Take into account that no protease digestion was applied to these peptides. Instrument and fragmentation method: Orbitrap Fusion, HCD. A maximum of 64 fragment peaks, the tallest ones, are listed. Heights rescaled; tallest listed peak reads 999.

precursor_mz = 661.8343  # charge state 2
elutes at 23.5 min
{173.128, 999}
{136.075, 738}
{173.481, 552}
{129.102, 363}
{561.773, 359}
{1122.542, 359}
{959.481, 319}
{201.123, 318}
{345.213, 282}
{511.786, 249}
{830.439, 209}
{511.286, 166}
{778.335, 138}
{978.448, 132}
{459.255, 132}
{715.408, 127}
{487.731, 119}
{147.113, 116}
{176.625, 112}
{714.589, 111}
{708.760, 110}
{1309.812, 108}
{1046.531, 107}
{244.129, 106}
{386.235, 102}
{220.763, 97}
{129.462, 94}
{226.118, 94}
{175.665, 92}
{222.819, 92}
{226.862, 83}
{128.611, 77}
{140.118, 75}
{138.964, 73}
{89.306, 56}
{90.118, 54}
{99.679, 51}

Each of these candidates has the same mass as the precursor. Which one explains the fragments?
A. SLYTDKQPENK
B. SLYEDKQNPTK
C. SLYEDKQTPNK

B
Matching b and y ions: 5 for A, 10 for B and 8 for C.

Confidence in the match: confident
What each peak is:
147.11,y1 +K
345.21,y3 +PT
459.26,y4 +N
715.41,y6 +KQ
830.44,y7 +D
959.48,y8 +E
1122.54,y9 +Y
561.77,y9^2
201.12,b2 +SL
978.45,b8
129.10,y1-H2O
173.13,a2
244.13,int. DK
136.08,immonium Y